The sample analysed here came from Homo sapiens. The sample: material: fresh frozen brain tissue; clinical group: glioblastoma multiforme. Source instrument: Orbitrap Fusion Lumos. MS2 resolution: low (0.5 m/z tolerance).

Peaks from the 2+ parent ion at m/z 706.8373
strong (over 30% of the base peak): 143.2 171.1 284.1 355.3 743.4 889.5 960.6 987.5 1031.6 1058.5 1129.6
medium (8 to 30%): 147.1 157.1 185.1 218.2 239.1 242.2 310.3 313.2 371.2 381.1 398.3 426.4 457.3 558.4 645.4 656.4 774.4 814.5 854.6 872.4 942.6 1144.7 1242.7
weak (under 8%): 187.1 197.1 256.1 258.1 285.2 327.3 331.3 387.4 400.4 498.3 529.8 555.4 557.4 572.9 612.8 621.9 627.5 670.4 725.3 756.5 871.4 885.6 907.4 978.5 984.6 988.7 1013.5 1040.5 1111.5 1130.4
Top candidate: GILAADESTGS(+79.97)IAK
Assignment confidence: 0.90
Close rivals: nothing close
Mods: phosphorylation on S11
Molecular formula: C56H98N15O25P
Theoretical neutral mass: 1411.6596 Da
Explained intensity: 81%
Backbone bonds with an ion: 12 of 13
Precursor neutral mass: 1411.660 Da
Residues the ladder does not order: G1-I2
Annotation: 284.1 b3, 960.6 y10-H3PO4, 1031.6 y11-H3PO4, 1058.5 y10, 143.2 a2, 889.5 y9-H3PO4, 1129.6 y11, 987.5 y9, 171.1 b2, 743.4 y7, 355.3 b4, 645.4 y7-H3PO4, 774.4 y8-H3PO4, 457.3 y5-H3PO4, 1144.7 y12-H3PO4, 398.3 a5, 872.4 y8, 558.4 y6-H3PO4, 218.2 y2, 1242.7 y12, 426.4 b5, 147.1 y1, 656.4 y6, 498.3 y4, 256.1 a3, 1040.5 y10-H2O, 331.3 y3, 670.4 b7, 327.3 a4, 572.9 y12-H3PO4^2+, 621.9 y12^2+, 555.4 y5, 1130.4 y11 iso1, 1111.5 y11-H2O, 400.4 y4-H3PO4, 725.3 y7-H2O, 529.8 y10^2+, 984.6 b11-H3PO4